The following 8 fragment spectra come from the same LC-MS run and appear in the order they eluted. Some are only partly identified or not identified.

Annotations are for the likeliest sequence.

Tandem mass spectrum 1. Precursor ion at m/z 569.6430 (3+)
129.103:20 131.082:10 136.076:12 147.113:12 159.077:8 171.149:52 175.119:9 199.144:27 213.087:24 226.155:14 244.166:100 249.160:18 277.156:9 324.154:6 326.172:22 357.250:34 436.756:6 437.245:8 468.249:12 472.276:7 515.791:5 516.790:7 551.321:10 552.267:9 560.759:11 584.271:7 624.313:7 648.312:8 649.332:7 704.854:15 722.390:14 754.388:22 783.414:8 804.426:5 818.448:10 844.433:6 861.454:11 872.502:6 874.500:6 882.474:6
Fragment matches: 171.149 (a2), 199.144 (b2), 754.388 (y13^2), 129.103 (y1-18), 704.854 (y12^2), 722.390 (y13-64^2), 147.113 (y1), 783.414 (y7), 648.312 (y11^2), 882.474 (y8)
Interpretation: VVVLM[Oxidation]EHVAKGDQHK picked at isotope +1 (90%); VVVLMEH[Oxidation]VAKGDQHK picked at isotope +1 (10%)
The peaks do not settle the modification site.
Calculated mass: 1704.8981 Da
Bond coverage: 6 of 14
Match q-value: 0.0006

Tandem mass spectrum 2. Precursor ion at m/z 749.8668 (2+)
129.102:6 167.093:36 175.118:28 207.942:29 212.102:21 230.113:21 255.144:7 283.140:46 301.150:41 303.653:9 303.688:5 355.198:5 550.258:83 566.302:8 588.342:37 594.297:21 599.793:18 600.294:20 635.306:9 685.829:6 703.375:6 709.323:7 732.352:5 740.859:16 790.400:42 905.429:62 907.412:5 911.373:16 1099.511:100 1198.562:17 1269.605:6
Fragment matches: 1099.511 (y9), 550.258 (y9^2), 905.429 (y8), 283.140 (b4-18), 790.400 (y7), 301.150 (b4), 588.342 (y5), 175.118 (y1), 212.102 (b3-18), 230.113 (b3), 594.297 (b6), 600.294 (y10^2 iso1), 599.793 (y10^2), 1198.562 (y10), 911.373 (b9), 740.859 (precursor-18^2), 635.306 (y11^2), 566.302 (a6), 709.323 (b7), 685.829 (y12^2), 1269.605 (y11), 703.375 (y6)
Interpretation: GATAVH[Carbamidomethyl]DSDLNSVR (90%)
Calculated mass: 1497.7172 Da
Bond coverage: 9 of 13
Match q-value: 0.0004

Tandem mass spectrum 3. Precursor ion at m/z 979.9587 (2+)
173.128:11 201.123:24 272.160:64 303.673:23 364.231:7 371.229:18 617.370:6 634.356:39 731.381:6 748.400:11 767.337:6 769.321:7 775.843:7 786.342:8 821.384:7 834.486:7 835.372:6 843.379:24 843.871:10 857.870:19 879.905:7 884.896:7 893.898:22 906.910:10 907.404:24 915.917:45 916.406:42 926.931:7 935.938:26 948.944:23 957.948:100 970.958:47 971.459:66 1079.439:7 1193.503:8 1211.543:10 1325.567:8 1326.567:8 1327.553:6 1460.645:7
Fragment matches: 971.459 (precursor-17^2), 272.160 (b3), 970.958 (precursor-18^2), 634.356 (y5), 201.123 (b2), 371.229 (b4), 173.128 (a2), 748.400 (y6), 786.342 (y14-17^2), 1326.567 (b13 iso1), 1193.503 (b12-18), 1325.567 (b13), 1460.645 (y13), 879.905 (y16^2), 731.381 (y6-17), 835.372 (y15-18^2)
Interpretation: SIAVQAATNTTDNPQYVK plus a calcium ion in place of two protons (+37.947 Da), site not determined (40%); something unlisted (60%)

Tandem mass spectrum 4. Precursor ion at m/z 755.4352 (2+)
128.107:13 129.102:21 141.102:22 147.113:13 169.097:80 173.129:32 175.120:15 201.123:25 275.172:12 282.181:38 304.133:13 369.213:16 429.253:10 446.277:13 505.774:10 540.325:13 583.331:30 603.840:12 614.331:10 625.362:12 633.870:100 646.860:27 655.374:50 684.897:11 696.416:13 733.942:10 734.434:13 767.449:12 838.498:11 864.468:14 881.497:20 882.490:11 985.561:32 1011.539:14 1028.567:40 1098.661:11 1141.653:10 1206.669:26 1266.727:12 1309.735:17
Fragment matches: 169.097 (PA internal), 655.374 (y11^2), 1028.567 (y8), 282.181 (PAI internal), 173.129 (a2), 583.331 (y4), 646.860 (y11-17^2), 201.123 (b2), 141.102 (PA-28 internal), 129.102 (y1-18), 881.497 (y7), 1309.735 (y11), 369.213 (b4), 1011.539 (y8-17), 864.468 (y7-17), 147.113 (y1), 446.277 (y3), 696.416 (y5), 767.449 (y6), 275.172 (y2), 1141.653 (y9), 614.331 (PAIFNA internal), 429.253 (PAIF internal)
Interpretation: VTPAIFNAIHK[Carbamyl]QK (90%)
Calculated mass: 1508.8463 Da
Bond coverage: 10 of 12
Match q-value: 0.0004

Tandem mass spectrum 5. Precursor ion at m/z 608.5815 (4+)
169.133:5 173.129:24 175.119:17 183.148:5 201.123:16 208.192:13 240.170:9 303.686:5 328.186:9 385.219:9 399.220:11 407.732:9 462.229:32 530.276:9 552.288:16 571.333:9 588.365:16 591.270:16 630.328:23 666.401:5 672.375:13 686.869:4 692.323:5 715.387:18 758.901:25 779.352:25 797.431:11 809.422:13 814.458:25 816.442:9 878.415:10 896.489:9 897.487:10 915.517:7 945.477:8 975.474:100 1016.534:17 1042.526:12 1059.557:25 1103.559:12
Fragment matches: 975.474 (y9), 462.229 (y4), 814.458 (b6), 1059.557 (b9), 779.352 (y7), 758.901 (y15^2), 630.328 (y12^2), 715.387 (y14^2), 175.119 (y1), 588.365 (b4), 552.288 (y10^2), 591.270 (y5), 809.422 (y16^2), 1103.559 (y10), 1042.526 (b9-17), 399.220 (b6-17^2), 797.431 (b6-17), 878.415 (y8), 897.487 (b7-18), 530.276 (b9^2), 407.732 (b6^2), 571.333 (b4-17), 915.517 (b7), 692.323 (y6), 686.869 (y13^2)
Interpretation: K[Carbamyl]IRFPETSGIGVKPVSTEGTER (50%); [Carbamyl]-KIRFPETSGIGVKPVSTEGTER (35%)
The peaks do not settle the modification site.

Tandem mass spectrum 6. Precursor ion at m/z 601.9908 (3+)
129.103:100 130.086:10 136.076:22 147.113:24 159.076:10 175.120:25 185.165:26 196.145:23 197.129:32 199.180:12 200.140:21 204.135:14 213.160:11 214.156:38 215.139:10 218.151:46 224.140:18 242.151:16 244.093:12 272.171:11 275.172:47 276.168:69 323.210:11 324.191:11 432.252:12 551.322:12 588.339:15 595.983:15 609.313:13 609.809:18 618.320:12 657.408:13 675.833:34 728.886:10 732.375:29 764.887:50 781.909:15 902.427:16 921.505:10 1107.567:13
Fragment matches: 129.103 (y1-18), 218.151 (y2), 214.156 (a2), 675.833 (y11^2), 732.375 (y12^2), 147.113 (y1), 200.140 (y2-18), 609.809 (y10-17^2), 224.140 (b2-18), 242.151 (b2), 588.339 (y5), 595.983 (precursor-18^3), 781.909 (y13^2), 609.313 (y10-18^2), 1107.567 (y9), 618.320 (y10^2), 551.322 (b5-18), 432.252 (y7^2), 324.191 (b3-17), 323.210 (b3-18), 130.086 (y1-17)
Interpretation: QLVLDQEDFKVVD[Carbamidomethyl]AK (45%); QLVLDQE[Carbamidomethyl]DFKVVDAK (25%); something unlisted (30%)
The peaks do not settle the modification site.

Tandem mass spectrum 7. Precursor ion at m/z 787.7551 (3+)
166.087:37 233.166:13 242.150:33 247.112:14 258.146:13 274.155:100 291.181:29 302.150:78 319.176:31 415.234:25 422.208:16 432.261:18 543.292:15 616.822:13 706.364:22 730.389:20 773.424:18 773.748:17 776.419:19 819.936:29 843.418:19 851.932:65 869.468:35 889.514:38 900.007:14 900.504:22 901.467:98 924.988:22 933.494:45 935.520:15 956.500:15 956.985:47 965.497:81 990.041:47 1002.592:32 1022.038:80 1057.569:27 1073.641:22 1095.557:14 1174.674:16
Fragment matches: 901.467 (y16^2), 965.497 (y17^2), 1022.038 (y18^2), 302.150 (b2-17), 851.932 (y15^2), 990.041 (y18-64^2), 956.985 (y17-17^2), 933.494 (y17-64^2), 869.468 (y16-64^2), 242.150 (IQ internal), 319.176 (b2), 291.181 (a2), 819.936 (b14-17^2), 415.234 (b3-17), 730.389 (y13^2), 843.418 (y15-17^2), 432.261 (b3), 422.208 (y3), 543.292 (b4-17), 258.146 (y2-17), 616.822 (y11^2)
Interpretation: K[Carbamyl]FIQVQDQVGRDVVNGLM[Oxidation]QK (40%); something unlisted (60%)

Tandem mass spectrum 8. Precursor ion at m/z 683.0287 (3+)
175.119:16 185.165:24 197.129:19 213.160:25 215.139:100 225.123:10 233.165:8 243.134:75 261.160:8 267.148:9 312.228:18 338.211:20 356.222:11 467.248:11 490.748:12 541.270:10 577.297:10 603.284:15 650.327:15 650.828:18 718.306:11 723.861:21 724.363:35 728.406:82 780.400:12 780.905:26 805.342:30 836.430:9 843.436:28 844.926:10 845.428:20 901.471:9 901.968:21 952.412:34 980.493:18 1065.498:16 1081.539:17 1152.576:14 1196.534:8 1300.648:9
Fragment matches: 215.139 (a2), 728.406 (y6), 243.134 (b2), 724.363 (y12^2 iso1), 843.436 (y7), 780.905 (y13^2 iso1), 723.861 (y12^2), 901.968 (y15^2 iso1), 338.211 (b3-18), 845.428 (y14^2 iso1), 980.493 (y8), 650.828 (y11^2 iso1), 1081.539 (y9), 175.119 (y1), 650.327 (y11^2), 1152.576 (y10), 490.748 (y8^2), 780.400 (y13^2), 356.222 (b3), 467.248 (b4-18), 844.926 (y14^2), 541.270 (y9^2), 225.123 (b2-18), 901.471 (y15^2), 233.165 (IF-28 internal), 261.160 (IF internal)
Interpretation: EILEIFFATHDPTQLNR picked at isotope +3 (99%)
Calculated mass: 2043.0425 Da
Bond coverage: 11 of 16
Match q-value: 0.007

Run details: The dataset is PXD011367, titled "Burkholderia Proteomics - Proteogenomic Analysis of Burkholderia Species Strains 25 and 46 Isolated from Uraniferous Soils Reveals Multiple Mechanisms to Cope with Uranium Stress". Species sampled: Burkholderia sp. H5.7(2011). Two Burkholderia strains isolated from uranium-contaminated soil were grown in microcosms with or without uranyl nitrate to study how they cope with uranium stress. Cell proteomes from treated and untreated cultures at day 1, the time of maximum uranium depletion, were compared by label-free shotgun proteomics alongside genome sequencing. The proteins had been digested by trypsin. The mass spectrometer was Q Exactive.